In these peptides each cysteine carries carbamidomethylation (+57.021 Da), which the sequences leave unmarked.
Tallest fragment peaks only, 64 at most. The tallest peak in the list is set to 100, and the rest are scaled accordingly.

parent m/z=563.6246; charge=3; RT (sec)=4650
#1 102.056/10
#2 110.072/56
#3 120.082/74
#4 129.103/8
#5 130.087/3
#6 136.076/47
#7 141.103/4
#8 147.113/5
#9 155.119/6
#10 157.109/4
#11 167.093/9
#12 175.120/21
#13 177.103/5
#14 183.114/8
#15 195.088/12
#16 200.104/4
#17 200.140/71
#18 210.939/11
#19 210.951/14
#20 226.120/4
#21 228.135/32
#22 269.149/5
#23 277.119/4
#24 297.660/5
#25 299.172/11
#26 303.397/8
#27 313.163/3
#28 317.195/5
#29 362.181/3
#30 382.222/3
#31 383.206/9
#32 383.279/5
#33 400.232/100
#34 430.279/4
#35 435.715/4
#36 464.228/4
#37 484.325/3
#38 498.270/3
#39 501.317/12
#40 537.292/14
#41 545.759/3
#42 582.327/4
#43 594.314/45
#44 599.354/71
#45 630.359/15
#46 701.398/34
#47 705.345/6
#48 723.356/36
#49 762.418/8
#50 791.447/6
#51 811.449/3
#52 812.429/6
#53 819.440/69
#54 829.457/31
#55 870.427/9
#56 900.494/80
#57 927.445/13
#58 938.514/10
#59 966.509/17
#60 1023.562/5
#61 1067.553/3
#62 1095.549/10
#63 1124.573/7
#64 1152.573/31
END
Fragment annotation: 175.120 is y1 +R; 400.232 is y3 +PQ; 537.292 is y4 +H; 269.149 is y4^2; 594.314 is y5 +G; 297.660 is y5^2; 723.356 is y6 +E; 362.181 is y6^2; 870.427 is y7 +F; 435.715 is y7^2; 927.445 is y8 +G; 464.228 is y8^2; 545.759 is y9^2 +Y; 383.279 is b3 +RIL; 484.325 is b4 +T; 599.354 is b5 +D; 762.418 is b6 +Y; 819.440 is b7 +G; 966.509 is b8 +F; 1095.549 is b9 +E; 1152.573 is b10 +G; 157.109 is y1-H2O; 382.222 is y3-H2O; 383.206 is y3-NH3; 705.345 is y6-H2O; 582.327 is b5-NH3; 791.447 is a7; 938.514 is a8; 1067.553 is a9; 1124.573 is a10; 167.093 is GH-CO internal; 195.088 is GH internal; 226.120 is PQ internal; 277.119 is FE internal; 102.056 is Imm-E; 110.072 is Imm-H; 120.082 is Imm-F; 136.076 is Imm-Y
Best hit: RILTDYGFEGHPQR
Reliability: almost certain
Modifications: none; Chemical formula: C75H113N23O22; Bonds covered: 10 of 13; From protein: NADH dehydrogenase [ubiquinone] iron-sulfur protein 3, mitochondrial (ND-30, Q9VZU4); Taxon: Drosophila melanogaster

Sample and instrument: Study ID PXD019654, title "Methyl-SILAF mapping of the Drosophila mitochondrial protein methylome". The origin of the sample is Drosophila melanogaster. Enzyme used for proteolysis: trypsin. Fragment ions were generated by HCD.